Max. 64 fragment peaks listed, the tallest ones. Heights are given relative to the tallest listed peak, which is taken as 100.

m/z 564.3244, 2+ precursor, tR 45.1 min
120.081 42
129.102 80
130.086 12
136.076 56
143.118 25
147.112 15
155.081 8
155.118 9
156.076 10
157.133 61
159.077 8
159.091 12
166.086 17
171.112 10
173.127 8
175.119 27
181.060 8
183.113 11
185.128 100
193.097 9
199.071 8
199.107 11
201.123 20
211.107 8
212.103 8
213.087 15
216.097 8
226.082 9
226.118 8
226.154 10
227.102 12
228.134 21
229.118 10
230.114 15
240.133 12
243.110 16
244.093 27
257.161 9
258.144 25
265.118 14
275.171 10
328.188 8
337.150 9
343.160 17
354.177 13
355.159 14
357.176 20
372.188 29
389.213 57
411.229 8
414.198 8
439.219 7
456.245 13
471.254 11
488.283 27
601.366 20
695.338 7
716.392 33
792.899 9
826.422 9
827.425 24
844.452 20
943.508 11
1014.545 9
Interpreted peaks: 185.13 (b2) | 129.10 (y1-H2O) | 157.13 (a2) | 389.21 (y3) | 716.39 (y6) | 372.19 (y3-NH3) | 488.28 (y4) | 258.14 (y2-NH3) | 827.43 (y7-NH3) | 601.37 (y5) | 357.18 (int(QDL)) | 844.45 (y7) | 343.16 (int(VQD)) | 147.11 (y1) | 456.25 (int(VQDL)) | 130.09 (y1-NH3) | 471.25 (y4-NH3) | 275.17 (y2) | 257.16 (y2-H2O) | 328.19 (int(DLV)) | 414.20 (int(AVQD))
Ranked matches:
1) IAVQDLVNQK (0.99)
Mods: none
Elemental formula: C49H86N14O16
Calculated monoisotopic mass: 1126.6346 Da
Matched intensity: 50%
Bonds covered: 8 of 9
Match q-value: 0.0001
Precursor neutral mass: 1126.634 Da

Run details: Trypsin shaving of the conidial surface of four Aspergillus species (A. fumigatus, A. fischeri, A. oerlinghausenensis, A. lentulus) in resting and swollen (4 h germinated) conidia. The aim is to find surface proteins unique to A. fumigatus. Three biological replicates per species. Experimental condition: material: conidial surface peptides (trypsin shaving); medium: potato dextrose agar. Cleavage enzyme: trypsin. Tandem mass spectra were obtained on Q Exactive HF.